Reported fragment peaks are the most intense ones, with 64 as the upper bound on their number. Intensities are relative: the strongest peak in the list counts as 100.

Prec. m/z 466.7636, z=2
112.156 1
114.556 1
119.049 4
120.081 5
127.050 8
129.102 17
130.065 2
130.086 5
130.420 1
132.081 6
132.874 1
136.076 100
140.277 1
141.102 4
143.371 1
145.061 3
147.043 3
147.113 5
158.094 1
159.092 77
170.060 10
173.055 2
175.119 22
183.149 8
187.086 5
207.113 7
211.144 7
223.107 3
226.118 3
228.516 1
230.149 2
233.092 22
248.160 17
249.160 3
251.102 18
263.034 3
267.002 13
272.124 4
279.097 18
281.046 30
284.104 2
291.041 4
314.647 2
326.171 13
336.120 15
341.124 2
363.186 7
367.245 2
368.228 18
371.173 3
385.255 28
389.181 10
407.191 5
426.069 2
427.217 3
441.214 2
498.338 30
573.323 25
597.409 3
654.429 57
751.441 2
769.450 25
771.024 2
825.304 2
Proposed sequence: YDGVIPIR - 99%
PTMs: none
Elemental formula: C43H69N11O12
Calculated mass: 931.5127 Da
Precursor error: -0.1 ppm
Matched intensity: 51%
Bonds covered: 6 of 7
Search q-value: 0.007
Observed mass: 931.513 Da
Stretches of unproven order: P6-I7
Annotated peaks:
136.076 → immonium Y
654.429 → y6
498.338 → y4
385.255 → y3
769.450 → y7
175.119 → y1
368.228 → y3-NH3
251.102 → a2
279.097 → b2
336.120 → b3
183.149 → internal IP-CO
211.144 → internal IP
272.124 → internal DGV
145.061 → internal DG-CO
597.409 → y5
173.055 → internal DG
367.245 → y3-H2O
751.441 → y7-H2O
158.094 → y1-NH3

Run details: Proteins were proteolysed with trypsin. MS used: Q Exactive. Multiply charged fragments may be listed at their singly charged m/z, since the data were charge-deconvoluted.